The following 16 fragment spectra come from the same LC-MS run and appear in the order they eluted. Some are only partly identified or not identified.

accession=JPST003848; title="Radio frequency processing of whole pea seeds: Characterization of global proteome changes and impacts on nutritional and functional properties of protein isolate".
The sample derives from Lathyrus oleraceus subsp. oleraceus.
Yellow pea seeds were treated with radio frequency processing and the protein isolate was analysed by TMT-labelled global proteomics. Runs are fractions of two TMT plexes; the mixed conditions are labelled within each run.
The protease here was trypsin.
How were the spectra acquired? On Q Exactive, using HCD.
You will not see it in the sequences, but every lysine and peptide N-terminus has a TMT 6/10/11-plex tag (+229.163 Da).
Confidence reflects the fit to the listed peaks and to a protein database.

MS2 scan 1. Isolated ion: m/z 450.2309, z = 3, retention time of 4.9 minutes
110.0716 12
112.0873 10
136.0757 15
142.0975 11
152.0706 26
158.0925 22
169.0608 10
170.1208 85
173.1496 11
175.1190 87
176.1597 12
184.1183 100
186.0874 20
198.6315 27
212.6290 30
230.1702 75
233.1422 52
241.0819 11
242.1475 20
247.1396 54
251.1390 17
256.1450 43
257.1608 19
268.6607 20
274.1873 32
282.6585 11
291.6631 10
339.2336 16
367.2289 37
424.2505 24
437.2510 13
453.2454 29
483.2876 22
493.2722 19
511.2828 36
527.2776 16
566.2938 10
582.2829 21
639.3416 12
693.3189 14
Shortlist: no peptide assigned

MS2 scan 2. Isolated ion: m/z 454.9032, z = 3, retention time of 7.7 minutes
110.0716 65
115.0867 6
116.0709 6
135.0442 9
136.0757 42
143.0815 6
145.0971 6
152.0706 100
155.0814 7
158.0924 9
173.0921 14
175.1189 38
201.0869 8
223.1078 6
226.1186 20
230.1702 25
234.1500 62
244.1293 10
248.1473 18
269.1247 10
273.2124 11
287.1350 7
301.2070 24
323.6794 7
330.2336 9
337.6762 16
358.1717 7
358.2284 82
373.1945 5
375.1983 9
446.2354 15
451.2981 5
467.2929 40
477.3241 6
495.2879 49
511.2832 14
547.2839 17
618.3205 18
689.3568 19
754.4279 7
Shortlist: {"AGH(ox)YAATAAER": "about even, 50%"}
Annotated peaks: 175.1189 [y(1) +R] | 375.1983 [y(3) +AE] | 446.2354 [y(4) +A] | 547.2839 [y(5) +T] | 618.3205 [y(6) +A] | 689.3568 [y(7) +A] | 301.2070 [b(1) +A] | 358.2284 [b(2) +G] | 511.2832 [b(3) +H(ox)] | 337.6762 [b(4)^2 +Y] | 373.1945 [b(5)^2 +A] | 158.0924 [y(1)-17] | 287.1350 [y(2)-17] | 358.1717 [y(3)-17] | 273.2124 [a(1)] | 330.2336 [a(2)] | 115.0867 [int. AA-28] | 143.0815 [int. AA] | 145.0971 [int. AT-28] | 155.0814 [int. AT-18] | 173.0921 [int. AT] | 201.0869 [int. AE] | 226.1186 [int. AAT-18] | 244.1293 [int. AAT] | 110.0716 [imm H] | 136.0757 [imm Y] | 230.1702 [intact tag]

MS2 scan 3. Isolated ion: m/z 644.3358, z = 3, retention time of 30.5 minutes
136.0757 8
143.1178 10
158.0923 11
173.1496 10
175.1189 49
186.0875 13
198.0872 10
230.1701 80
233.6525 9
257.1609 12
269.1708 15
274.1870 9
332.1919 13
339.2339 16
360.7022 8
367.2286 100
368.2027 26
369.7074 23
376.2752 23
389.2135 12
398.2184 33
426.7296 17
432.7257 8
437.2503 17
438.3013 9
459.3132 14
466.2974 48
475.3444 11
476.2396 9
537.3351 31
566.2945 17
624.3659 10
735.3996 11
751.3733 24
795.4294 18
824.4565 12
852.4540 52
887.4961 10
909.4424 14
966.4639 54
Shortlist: {"RFSDESVQNDM(ox)K isolated at M+1": "less likely, 30%"}
Annotated peaks: 376.2752 [y(1) +K] | 735.3996 [b(4)] | 368.2027 [b(4)^2] | 432.7257 [b(5)^2 +E] | 476.2396 [b(6)^2 +S] | 459.3132 [y(2)-64] | 230.1701 [intact tag]

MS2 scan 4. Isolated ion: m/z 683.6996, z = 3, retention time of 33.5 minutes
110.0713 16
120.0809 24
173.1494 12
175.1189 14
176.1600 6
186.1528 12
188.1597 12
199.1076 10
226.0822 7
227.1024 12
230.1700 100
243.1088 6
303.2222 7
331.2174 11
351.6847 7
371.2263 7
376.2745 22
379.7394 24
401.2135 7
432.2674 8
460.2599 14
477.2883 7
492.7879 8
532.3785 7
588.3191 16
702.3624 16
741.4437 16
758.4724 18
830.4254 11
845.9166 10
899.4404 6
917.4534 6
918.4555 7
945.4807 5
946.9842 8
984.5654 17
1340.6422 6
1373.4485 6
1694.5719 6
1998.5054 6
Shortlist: {"TEQNQSFPEPERK isolated at M+1": "almost certain, 99%"}
Intensity explained: 72%
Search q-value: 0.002
Protein match: Rieske domain-containing protein (KIW84_074573, A0A9D4VT61)
Residues: 60-72
Order taken from the database: P8-E9, P10-E11
Annotated peaks: 376.2745 [y(1) +K] | 532.3785 [y(2) +R] | 758.4724 [y(4) +PE] | 379.7394 [y(4)^2] | 984.5654 [y(6) +PE] | 492.7879 [y(6)^2] | 331.2174 [b(1) +T] | 460.2599 [b(2) +E] | 588.3191 [b(3) +Q] | 702.3624 [b(4) +N] | 830.4254 [b(5) +Q] | 917.4534 [b(6) +S] | 741.4437 [y(4)-17] | 371.2263 [y(4)-17^2] | 899.4404 [b(6)-18] | 303.2222 [a(1)] | 432.2674 [a(2)] | 199.1076 [int. PE-28] | 227.1024 [int. PE] | 243.1088 [int. QN] | 120.0809 [imm F] | 230.1700 [intact tag] | 918.4555 [b(6) iso1]

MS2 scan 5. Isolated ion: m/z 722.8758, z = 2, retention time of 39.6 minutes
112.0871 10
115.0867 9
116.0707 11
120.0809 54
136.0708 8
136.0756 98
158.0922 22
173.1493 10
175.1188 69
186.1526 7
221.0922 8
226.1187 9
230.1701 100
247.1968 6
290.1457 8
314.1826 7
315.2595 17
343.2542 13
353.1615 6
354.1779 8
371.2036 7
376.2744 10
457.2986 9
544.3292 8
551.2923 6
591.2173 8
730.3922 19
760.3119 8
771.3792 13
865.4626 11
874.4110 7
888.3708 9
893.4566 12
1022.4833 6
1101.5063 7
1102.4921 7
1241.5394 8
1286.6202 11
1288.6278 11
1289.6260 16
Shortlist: {"LNSEGYYGGVR isolated at M+1": "almost certain, 99%"}
Intensity explained: 64%
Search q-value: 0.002
Protein match: Glucuronokinase 1 (KIW84_011353, A0A9D5BEQ0)
Residues: 74-84
Order taken from the database: Y7-V10
Annotated peaks: 175.1188 [y(1) +R] | 551.2923 [y(5)] | 771.3792 [y(7) +GY] | 343.2542 [b(1) +L] | 457.2986 [b(2) +N] | 544.3292 [b(3) +S] | 730.3922 [b(5) +EG] | 893.4566 [b(6) +Y] | 158.0922 [y(1)-17] | 314.1826 [y(3)-17] | 371.2036 [y(4)-17] | 315.2595 [a(1)] | 865.4626 [a(6)] | 221.0922 [int. GY] | 112.0871 [imm R-17] | 136.0756 [imm Y] | 230.1701 [intact tag]

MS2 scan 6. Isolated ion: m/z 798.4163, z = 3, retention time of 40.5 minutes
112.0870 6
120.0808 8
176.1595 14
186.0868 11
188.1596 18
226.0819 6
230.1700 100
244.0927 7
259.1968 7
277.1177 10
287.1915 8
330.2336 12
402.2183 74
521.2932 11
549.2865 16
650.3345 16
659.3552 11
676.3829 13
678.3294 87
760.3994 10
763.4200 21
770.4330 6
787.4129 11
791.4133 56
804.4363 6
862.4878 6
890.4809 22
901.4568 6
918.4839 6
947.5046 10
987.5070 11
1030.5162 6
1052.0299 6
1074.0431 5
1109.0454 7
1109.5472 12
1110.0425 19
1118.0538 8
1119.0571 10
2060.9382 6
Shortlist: {"GDFELVGQRNENQGKEN isolated at M+1": "almost certain, 98%"}
Intensity explained: 77%
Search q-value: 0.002
Order taken from the database: Q8-E11, G14-N17
Annotated peaks: 676.3829 [y(4)] | 804.4363 [y(5) +Q] | 918.4839 [y(6) +N] | 287.1915 [b(1) +G] | 402.2183 [b(2) +D] | 549.2865 [b(3) +F] | 678.3294 [b(4) +E] | 791.4133 [b(5) +L] | 890.4809 [b(6) +V] | 947.5046 [b(7) +G] | 244.0927 [y(2)-18] | 659.3552 [y(4)-17] | 787.4129 [y(5)-17] | 901.4568 [y(6)-17] | 650.3345 [y(9)-18^2] | 259.1968 [a(1)] | 521.2932 [a(3)] | 763.4200 [a(5)] | 862.4878 [a(6)] | 186.0868 [int. GQ] | 277.1177 [int. FE] | 112.0870 [imm R-17] | 120.0808 [imm F] | 230.1700 [intact tag]

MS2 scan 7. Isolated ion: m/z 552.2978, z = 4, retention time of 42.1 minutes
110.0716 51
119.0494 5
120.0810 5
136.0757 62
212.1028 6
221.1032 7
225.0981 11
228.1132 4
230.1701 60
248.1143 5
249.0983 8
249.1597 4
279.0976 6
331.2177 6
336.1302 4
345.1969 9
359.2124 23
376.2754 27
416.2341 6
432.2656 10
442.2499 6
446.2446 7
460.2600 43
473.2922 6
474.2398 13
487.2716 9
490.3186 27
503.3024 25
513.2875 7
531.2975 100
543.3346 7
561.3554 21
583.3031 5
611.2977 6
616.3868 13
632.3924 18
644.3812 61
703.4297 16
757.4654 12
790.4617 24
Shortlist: {"ETALLYDDQHSAAANK isolated at M+1": "almost certain, 99%"}
Intensity explained: 85%
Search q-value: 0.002
Order taken from the database: Y6-H10
Annotated peaks: 376.2754 [y(1) +K] | 490.3186 [y(2) +N] | 561.3554 [y(3) +A] | 632.3924 [y(4) +A] | 703.4297 [y(5) +A] | 790.4617 [y(6) +S] | 359.2124 [b(1) +E] | 460.2600 [b(2) +T] | 531.2975 [b(3) +A] | 644.3812 [b(4) +L] | 757.4654 [b(5) +L] | 473.2922 [y(2)-17] | 442.2499 [b(2)-18] | 513.2875 [b(3)-18] | 331.2177 [a(1)] | 432.2656 [a(2)] | 503.3024 [a(3)] | 616.3868 [a(4)] | 225.0981 [int. HS] | 279.0976 [int. YD] | 110.0716 [imm H] | 136.0757 [imm Y] | 230.1701 [intact tag]

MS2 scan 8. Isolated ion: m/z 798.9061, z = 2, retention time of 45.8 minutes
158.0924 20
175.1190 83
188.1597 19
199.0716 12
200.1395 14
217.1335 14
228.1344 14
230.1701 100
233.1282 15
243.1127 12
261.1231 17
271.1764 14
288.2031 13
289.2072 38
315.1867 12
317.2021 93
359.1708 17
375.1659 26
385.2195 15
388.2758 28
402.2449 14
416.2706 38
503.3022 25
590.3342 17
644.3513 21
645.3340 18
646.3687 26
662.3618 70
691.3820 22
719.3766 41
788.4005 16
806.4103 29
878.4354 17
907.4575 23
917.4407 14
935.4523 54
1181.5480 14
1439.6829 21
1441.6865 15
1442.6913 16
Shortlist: {"SVSSESEP(ox)FNLR": "more likely than not, 75%"}
Annotated peaks: 175.1190 [y(1) +R] | 288.2031 [y(2) +L] | 402.2449 [y(3) +N] | 662.3618 [y(5) +P(ox)F] | 878.4354 [y(7) +SE] | 1181.5480 [y(10) +SSE] | 317.2021 [b(1) +S] | 416.2706 [b(2) +V] | 503.3022 [b(3) +S] | 590.3342 [b(4) +S] | 719.3766 [b(5) +E] | 806.4103 [b(6) +S] | 935.4523 [b(7) +E] | 158.0924 [y(1)-17] | 271.1764 [y(2)-17] | 385.2195 [y(3)-17] | 645.3340 [y(5)-17] | 788.4005 [b(6)-18] | 917.4407 [b(7)-18] | 289.2072 [a(1)] | 388.2758 [a(2)] | 691.3820 [a(5)] | 907.4575 [a(7)] | 200.1395 [int. NL-28] | 228.1344 [int. NL] | 233.1282 [int. P(ox)F-28] | 261.1231 [int. P(ox)F] | 375.1659 [int. P(ox)FN] | 230.1701 [intact tag]

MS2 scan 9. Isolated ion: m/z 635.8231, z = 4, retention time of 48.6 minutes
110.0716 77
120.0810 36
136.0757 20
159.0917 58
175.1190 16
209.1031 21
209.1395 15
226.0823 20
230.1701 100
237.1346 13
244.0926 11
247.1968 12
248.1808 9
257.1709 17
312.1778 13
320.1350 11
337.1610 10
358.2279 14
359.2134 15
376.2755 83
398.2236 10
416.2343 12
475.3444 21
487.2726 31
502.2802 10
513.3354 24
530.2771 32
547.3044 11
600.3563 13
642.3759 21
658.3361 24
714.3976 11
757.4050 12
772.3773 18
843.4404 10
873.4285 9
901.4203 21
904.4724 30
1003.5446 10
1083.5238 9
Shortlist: {"EGNQNEWIQAHVFDEHK isolated at M+1": "highly likely, 95%", "EGNQNEWIQ(deam)AHVFDEHK": "less likely, 5%"}
Intensity explained: 77%
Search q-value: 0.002
Protein match: Protein transport protein S13 B (KIW84_020346, A0A9D5B7R5)
Residues: 86-102
Order taken from the database: W7-H11
Annotated peaks (best match): 376.2755 [y(1) +K] | 513.3354 [y(2) +H] | 257.1709 [y(2)^2] | 642.3759 [y(3) +E] | 757.4050 [y(4) +D] | 904.4724 [y(5) +F] | 1003.5446 [y(6) +V] | 359.2134 [b(1) +E] | 416.2343 [b(2) +G] | 530.2771 [b(3) +N] | 658.3361 [b(4) +Q] | 772.3773 [b(5) +N] | 901.4203 [b(6) +E] | 398.2236 [b(2)-18] | 873.4285 [a(6)] | 209.1031 [int. AH] | 209.1395 [int. HV-28] | 226.0823 [int. NE-18] | 237.1346 [int. HV] | 244.0926 [int. NE] | 337.1610 [int. QAH] | 110.0716 [imm H] | 120.0810 [imm F] | 159.0917 [imm W] | 230.1701 [intact tag]

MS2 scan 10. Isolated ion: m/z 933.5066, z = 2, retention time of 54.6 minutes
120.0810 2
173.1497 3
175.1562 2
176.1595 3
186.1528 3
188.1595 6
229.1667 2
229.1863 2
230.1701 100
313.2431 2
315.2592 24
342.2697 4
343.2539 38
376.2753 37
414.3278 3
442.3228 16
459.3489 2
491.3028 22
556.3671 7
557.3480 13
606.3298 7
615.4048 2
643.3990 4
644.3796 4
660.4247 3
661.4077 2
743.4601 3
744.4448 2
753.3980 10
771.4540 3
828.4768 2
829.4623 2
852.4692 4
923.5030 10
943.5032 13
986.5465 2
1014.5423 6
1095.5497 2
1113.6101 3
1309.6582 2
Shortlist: {"IVNSQGN(deam)AVFDDK": "almost certain, 98%"}
Precursor error: +2.7 ppm
Intensity explained: 85%
Protein match: Cupin type-1 domain-containing protein (KIW84_061704, A0A9D4W4Y0)
Residues: 478-490
Order taken from the database: none
Annotated peaks: 376.2753 [y(1) +K] | 491.3028 [y(2) +D] | 606.3298 [y(3) +D] | 753.3980 [y(4) +F] | 852.4692 [y(5) +V] | 923.5030 [y(6) +A] | 1095.5497 [y(8) +GN(deam)] | 343.2539 [b(1) +I] | 442.3228 [b(2) +V] | 556.3671 [b(3) +N] | 643.3990 [b(4) +S] | 771.4540 [b(5) +Q] | 828.4768 [b(6) +G] | 943.5032 [b(7) +N(deam)] | 1014.5423 [b(8) +A] | 1113.6101 [b(9) +V] | 315.2592 [a(1)] | 414.3278 [a(2)] | 615.4048 [a(4)] | 743.4601 [a(5)] | 986.5465 [a(8)] | 120.0810 [imm F] | 230.1701 [intact tag]

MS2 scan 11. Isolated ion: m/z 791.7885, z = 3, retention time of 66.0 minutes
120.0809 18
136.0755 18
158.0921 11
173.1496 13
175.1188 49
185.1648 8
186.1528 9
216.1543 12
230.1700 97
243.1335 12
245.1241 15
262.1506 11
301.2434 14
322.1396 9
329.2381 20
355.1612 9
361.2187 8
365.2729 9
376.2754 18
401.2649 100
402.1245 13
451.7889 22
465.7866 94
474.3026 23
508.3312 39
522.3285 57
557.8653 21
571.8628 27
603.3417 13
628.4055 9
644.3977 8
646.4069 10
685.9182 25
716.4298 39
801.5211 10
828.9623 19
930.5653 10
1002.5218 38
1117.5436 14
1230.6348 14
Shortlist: {"VKDELVLDGNDIELVSR isolated at M+1": "almost certain, 99%"}
Intensity explained: 77%
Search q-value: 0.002
Order taken from the database: K2-D3, G9-D11
Annotated peaks: 175.1188 [y(1) +R] | 262.1506 [y(2) +S] | 361.2187 [y(3) +V] | 474.3026 [y(4) +L] | 603.3417 [y(5) +E] | 716.4298 [y(6) +I] | 1002.5218 [y(9) +GND] | 1117.5436 [y(10) +D] | 1230.6348 [y(11) +L] | 329.2381 [b(1) +V] | 801.5211 [b(3) +KD] | 401.2649 [b(3)^2] | 930.5653 [b(4) +E] | 465.7866 [b(4)^2] | 522.3285 [b(5)^2 +L] | 571.8628 [b(6)^2 +V] | 628.4055 [b(7)^2 +L] | 685.9182 [b(8)^2 +D] | 828.9623 [b(11)^2 +GND] | 158.0921 [y(1)-17] | 245.1241 [y(2)-17] | 301.2434 [a(1)] | 243.1335 [int. EL] | 402.1245 [int. DGND] | 230.1700 [intact tag]

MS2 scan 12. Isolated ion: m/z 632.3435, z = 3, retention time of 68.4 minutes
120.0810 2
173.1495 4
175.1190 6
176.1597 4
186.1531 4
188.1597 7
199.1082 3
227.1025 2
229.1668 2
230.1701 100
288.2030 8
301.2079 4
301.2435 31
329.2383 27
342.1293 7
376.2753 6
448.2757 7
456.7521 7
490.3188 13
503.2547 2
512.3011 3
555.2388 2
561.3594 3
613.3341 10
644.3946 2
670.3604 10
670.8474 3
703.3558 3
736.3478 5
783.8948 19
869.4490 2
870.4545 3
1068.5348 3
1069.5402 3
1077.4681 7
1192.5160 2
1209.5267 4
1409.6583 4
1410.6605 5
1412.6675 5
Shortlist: {"VPEDLAEAITDNK, carrying a sodium ion in place of a proton (+21.982 Da) at an undetermined site": "highly likely, 90%"}
Protein match: Cupin type-1 domain-containing protein (KIW84_024656, A0A9D5BCZ9)
Residues: 192-204
Annotated peaks: 376.2753 [y(1) +K] | 490.3188 [y(2) +N] | 456.7521 [y(6)^2] | 613.3341 [y(9)^2 +LAE] | 670.8474 [y(10)^2 +D] | 783.8948 [y(12)^2 +PE] | 329.2383 [b(1) +V] | 670.3604 [b(4) +PED] | 301.2435 [a(1)] | 342.1293 [int. PED] | 230.1701 [intact tag]

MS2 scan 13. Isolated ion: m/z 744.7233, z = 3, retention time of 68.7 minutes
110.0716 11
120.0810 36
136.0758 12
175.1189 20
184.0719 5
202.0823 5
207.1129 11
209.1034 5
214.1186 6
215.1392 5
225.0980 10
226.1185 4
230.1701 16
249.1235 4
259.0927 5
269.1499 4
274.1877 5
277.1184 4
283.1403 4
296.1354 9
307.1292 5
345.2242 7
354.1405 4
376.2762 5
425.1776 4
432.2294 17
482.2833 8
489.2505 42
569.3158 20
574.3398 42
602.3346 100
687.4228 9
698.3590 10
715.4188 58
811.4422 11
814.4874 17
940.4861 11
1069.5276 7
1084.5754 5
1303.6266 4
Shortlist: {"SDGIIVNSFEELESHAVR isolated at M+1": "almost certain, 99%"}
Intensity explained: 90%
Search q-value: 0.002
Order taken from the database: S1-D2, S8-F9
Annotated peaks: 175.1189 [y(1) +R] | 274.1877 [y(2) +V] | 345.2242 [y(3) +A] | 482.2833 [y(4) +H] | 569.3158 [y(5) +S] | 698.3590 [y(6) +E] | 811.4422 [y(7) +L] | 940.4861 [y(8) +E] | 1069.5276 [y(9) +E] | 1303.6266 [y(11) +SF] | 432.2294 [b(2) +SD] | 489.2505 [b(3) +G] | 602.3346 [b(4) +I] | 715.4188 [b(5) +I] | 814.4874 [b(6) +V] | 574.3398 [a(4)] | 687.4228 [a(5)] | 184.0719 [int. NS-18] | 202.0823 [int. NS] | 209.1034 [int. HA] | 214.1186 [int. VN] | 225.0980 [int. SH] | 249.1235 [int. FE-28] | 259.0927 [int. EE] | 277.1184 [int. FE] | 296.1354 [int. SHA] | 354.1405 [int. ESH] | 425.1776 [int. ESHA] | 110.0716 [imm H] | 120.0810 [imm F] | 230.1701 [intact tag]

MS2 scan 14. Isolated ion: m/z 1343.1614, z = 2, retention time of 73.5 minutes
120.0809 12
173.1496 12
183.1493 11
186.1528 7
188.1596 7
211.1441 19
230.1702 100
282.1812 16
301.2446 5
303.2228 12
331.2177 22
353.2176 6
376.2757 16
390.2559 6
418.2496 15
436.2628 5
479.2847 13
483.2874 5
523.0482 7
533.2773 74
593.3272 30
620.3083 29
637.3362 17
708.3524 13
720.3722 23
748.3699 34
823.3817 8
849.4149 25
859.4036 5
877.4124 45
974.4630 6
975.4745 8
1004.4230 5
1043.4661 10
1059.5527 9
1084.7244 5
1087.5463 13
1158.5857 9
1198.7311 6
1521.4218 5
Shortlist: {"TSDSQEPLAIAADIGYDDNCK isolated at M+1": "almost certain, 99%"}
Intensity explained: 85%
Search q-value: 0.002
Protein match: NADPH-dependent aldehyde reductase 1 (KIW84_040221, A0A9D4X4R2)
Residues: 94-114
Order taken from the database: I10-I14, G15-Y16
Annotated peaks: 376.2757 [y(1) +K] | 479.2847 [y(2) +C] | 593.3272 [y(3) +N] | 708.3524 [y(4) +D] | 823.3817 [y(5) +D] | 1043.4661 [y(7) +GY] | 331.2177 [b(1) +T] | 418.2496 [b(2) +S] | 533.2773 [b(3) +D] | 620.3083 [b(4) +S] | 748.3699 [b(5) +Q] | 877.4124 [b(6) +E] | 974.4630 [b(7) +P] | 1087.5463 [b(8) +L] | 1158.5857 [b(9) +A] | 859.4036 [b(6)-18] | 303.2228 [a(1)] | 390.2559 [a(2)] | 720.3722 [a(5)] | 849.4149 [a(6)] | 1059.5527 [a(8)] | 183.1493 [int. PL-28] | 211.1441 [int. PL] | 282.1812 [int. PLA] | 230.1702 [intact tag] | 975.4745 [b(7) iso1]

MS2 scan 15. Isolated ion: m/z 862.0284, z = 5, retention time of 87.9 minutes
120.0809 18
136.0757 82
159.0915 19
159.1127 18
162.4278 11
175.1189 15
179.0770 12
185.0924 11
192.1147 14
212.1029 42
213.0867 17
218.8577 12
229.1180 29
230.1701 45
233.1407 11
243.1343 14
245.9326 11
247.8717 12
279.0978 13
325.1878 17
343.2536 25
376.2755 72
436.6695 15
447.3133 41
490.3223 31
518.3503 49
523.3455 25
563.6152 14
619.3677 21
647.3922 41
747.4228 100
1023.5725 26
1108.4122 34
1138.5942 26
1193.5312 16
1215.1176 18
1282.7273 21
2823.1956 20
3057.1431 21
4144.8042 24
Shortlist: {"LFEQIYDQTDGGDGYVSVEVSPNLADDTEGTIEAAK isolated at M+1": "highly likely, 85%"}
Intensity explained: 66%
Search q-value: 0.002
Protein match: Transaldolase (KIW84_036279, A0A9D5B6T3)
Residues: 165-200
Order taken from the database: I5-Y6, Q8-I32
Annotated peaks: 376.2755 [y(1) +K] | 447.3133 [y(2) +A] | 518.3503 [y(3) +A] | 647.3922 [y(4) +E] | 343.2536 [b(1) +L] | 490.3223 [b(2) +F] | 619.3677 [b(3) +E] | 747.4228 [b(4) +Q] | 1023.5725 [b(6) +IY] | 1138.5942 [b(7) +D] | 185.0924 [int. SP] | 212.1029 [int. PN] | 229.1180 [int. VE] | 243.1343 [int. IE] | 279.0978 [int. YD] | 325.1878 [int. PNL] | 120.0809 [imm F] | 136.0757 [imm Y] | 230.1701 [intact tag]

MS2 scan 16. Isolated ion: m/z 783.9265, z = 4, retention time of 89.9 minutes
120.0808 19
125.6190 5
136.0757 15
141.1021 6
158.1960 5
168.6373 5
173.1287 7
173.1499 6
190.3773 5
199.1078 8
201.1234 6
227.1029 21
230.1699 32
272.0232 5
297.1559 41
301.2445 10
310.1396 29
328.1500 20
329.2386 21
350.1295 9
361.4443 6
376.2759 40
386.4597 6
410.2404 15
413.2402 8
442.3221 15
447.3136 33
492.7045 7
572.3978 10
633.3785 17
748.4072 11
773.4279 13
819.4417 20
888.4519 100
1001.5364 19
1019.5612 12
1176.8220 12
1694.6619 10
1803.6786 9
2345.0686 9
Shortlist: {"VISEDDIVPETIPAQLYSIADGEAK isolated at M+1": "highly likely, 90%"}
Intensity explained: 78%
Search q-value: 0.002
Protein match: Villin-2 (KIW84_032499, A0A9D4XV13)
Residues: 241-265
Order taken from the database: S3-D5, V8-Y17, S18-I19, G22-E23
Annotated peaks: 376.2759 [y(1) +K] | 447.3136 [y(2) +A] | 633.3785 [y(4) +GE] | 748.4072 [y(5) +D] | 819.4417 [y(6) +A] | 1019.5612 [y(8) +SI] | 329.2386 [b(1) +V] | 442.3221 [b(2) +I] | 773.4279 [b(5) +SED] | 888.4519 [b(6) +D] | 1001.5364 [b(7) +I] | 301.2445 [a(1)] | 173.1287 [int. IS-28] | 199.1078 [int. PE-28] | 201.1234 [int. IS] | 227.1029 [int. PE] | 297.1559 [int. PAQ] | 310.1396 [int. PET-18] | 328.1500 [int. PET] | 410.2404 [int. IPAQ] | 136.0757 [imm Y] | 230.1699 [intact tag]